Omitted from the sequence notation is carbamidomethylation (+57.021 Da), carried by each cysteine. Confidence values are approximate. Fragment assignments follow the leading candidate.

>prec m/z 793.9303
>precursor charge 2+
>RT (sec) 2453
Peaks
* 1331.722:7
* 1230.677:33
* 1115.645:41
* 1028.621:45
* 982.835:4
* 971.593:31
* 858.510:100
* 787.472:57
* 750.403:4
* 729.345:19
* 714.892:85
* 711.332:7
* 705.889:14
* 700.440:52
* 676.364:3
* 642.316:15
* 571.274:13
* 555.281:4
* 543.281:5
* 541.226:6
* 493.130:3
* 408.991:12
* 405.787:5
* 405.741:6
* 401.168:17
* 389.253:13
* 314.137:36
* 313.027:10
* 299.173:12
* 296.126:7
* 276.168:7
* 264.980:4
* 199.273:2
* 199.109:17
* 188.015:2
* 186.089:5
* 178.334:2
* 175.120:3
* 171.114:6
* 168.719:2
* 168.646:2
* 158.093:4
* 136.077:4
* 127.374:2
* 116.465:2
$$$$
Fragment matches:
175.120: y1
276.168: y2
389.253: y3
700.440: y6
787.472: y7
858.510: y8
971.593: y9
1028.621: y10
1115.645: y11
1230.677: y12
1331.722: y13
714.892: y14 2+
729.345: b8
158.093: y1-NH3
705.889: y14-H2O 2+
541.226: b6-H2O
711.332: b8-H2O
171.114: internal-GL
199.109: internal-PT
296.126: internal-PTD-H2O
314.137: internal-PTD
401.168: internal-SPTD
571.274: internal-PTDSGL
Peptide matches:
* ASPTDSGLASPTIITR [confident, 99%]
Monoisotopic mass: 1585.8312 Da
Protein match: Down syndrome critical region protein 4 (DSCR4, P56555)
Location: 64-79
Taxon: Homo sapiens
Neutral mass: 1585.846 Da
Stretches of unproven order: A1-S2, P11-I13

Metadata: The specimen is from Homo sapiens. Fragmentation was done with HCD.